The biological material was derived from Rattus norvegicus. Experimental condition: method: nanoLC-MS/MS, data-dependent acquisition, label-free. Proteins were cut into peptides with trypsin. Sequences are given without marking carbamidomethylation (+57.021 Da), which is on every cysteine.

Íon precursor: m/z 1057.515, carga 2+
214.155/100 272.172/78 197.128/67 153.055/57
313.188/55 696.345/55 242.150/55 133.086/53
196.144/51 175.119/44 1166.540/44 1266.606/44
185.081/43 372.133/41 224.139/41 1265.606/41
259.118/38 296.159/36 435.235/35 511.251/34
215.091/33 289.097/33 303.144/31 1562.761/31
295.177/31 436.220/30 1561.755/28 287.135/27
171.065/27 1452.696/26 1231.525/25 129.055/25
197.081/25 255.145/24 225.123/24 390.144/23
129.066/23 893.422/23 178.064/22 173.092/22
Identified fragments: y1+ at 175.119; a2+ at 214.155; b2-H2O+ at 224.139; b2-NH3+ at 225.123; b2+ at 242.150; y2-NH3+ at 255.145; y2+ at 272.172; internal ATGG at 287.135; b3-H2O+ at 295.177; b3-NH3+ at 296.159; b3+ at 313.188; y3+ at 435.235; b6-NH3+ at 511.251; y5+ at 696.345; y7-CH4SO+ at 893.422; y9-CH4SO+ at 1166.540; y10-CH4SO+ at 1265.606; y10-CH4SO+ 13C at 1266.606
Best candidate: QLATGGASVVCLM(ox)NNFYPR (0.85) / anything else (0.15)
Formula: C91H144N26O28S2; Explained intensity: 51%; Bonds covered: 6 of 18; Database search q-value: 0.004; Neutral mass: 2113.015 Da; Peptide ends: one end was not made by the enzyme; Residues whose order the peaks leave open: Q1-L2, T4-N14, N15-F16